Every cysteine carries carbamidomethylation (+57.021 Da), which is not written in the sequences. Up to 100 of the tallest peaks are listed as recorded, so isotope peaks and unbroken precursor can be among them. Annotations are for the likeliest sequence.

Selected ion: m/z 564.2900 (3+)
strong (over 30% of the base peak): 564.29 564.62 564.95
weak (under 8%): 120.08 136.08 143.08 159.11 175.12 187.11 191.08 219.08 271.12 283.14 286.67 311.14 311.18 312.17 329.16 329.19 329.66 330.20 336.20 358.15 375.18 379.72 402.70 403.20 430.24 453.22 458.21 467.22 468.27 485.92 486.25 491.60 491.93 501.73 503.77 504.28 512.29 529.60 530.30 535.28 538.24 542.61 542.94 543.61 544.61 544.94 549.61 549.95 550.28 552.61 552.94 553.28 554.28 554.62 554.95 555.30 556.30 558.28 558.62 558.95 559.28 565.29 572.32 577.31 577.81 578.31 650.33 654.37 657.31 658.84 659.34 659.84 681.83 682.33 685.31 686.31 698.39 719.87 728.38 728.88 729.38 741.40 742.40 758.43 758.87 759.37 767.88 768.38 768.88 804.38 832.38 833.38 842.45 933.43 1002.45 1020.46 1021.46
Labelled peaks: 175.12 = y1 +R; 329.19 = y3 +PG; 572.32 = y5 +SR; 286.67 = y5^2; 336.20 = y6^2 +V; 758.43 = y7 +S; 379.72 = y7^2; 430.24 = y8^2 +T; 503.77 = y9^2 +F; 577.31 = y10^2 +F; 658.84 = y11^2 +Y; 491.60 = y12^3 +R; 535.28 = y13^3 +M; 219.08 = b2 +SM; 375.18 = b3 +R; 538.24 = b4 +Y; 685.31 = b5 +F; 832.38 = b6 +F; 933.43 = b7 +T; 467.22 = b7^2; 1020.46 = b8 +S; 681.83 = b11^2 +VSR; 758.87 = b13^2 +PG; 311.18 = y3-18; 312.17 = y3-17; 468.27 = y4-17; 555.30 = y5-17; 654.37 = y6-17; 741.40 = y7-17; 842.45 = y8-17; 650.33 = y11-17^2; 728.38 = y12-17^2; 358.15 = b3-17; 458.21 = b7-18^2; 1002.45 = b8-18; 501.73 = b8-18^2; 191.08 = a2; 657.31 = a5; 804.38 = a6; 558.28 = precursor-18^3; 564.29 = precursor^3; 159.11 = int(SV-28); 187.11 = int(SV); 283.14 = int(YF-28); 311.14 = int(YF); 120.08 = immonium F; 136.08 = immonium Y; 330.20 = y3 iso1; 491.93 = y12^3 iso1; 504.28 = y9^2 iso1; 556.30 = y5-17 iso1; 558.62 = precursor-18^3 iso1; 558.95 = precursor-18^3 iso2; 559.28 = precursor-18^3 iso3; 564.62 = precursor^3 iso1; 564.95 = precursor^3 iso2; 565.29 = precursor^3 iso3; 577.81 = y10^2 iso1; 578.31 = y10^2 iso2; 659.34 = y11^2 iso1; 659.84 = y11^2 iso2; 682.33 = b11^2 iso1; 686.31 = b5 iso1; 728.88 = y12-17^2 iso1; 729.38 = y12-17^2 iso2; 742.40 = y7-17 iso1; 759.37 = b13^2 iso1; 833.38 = b6 iso1; 1021.46 = b8 iso1
First choice: SMRYFFTSVSRPGR (0.99)
Elemental formula: C75H115N23O20S
Share of listed intensity explained: 91%
From protein: HLA class I histocompatibility antigen, A alpha chain (HLA-A, P04439)
Position in protein: 28-41
Taxon: Homo sapiens
Neutral mass: 1689.848 Da
Order taken from the database: S10-R11, P12-G13

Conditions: The sample is from Homo sapiens. The fragments were produced by HCD.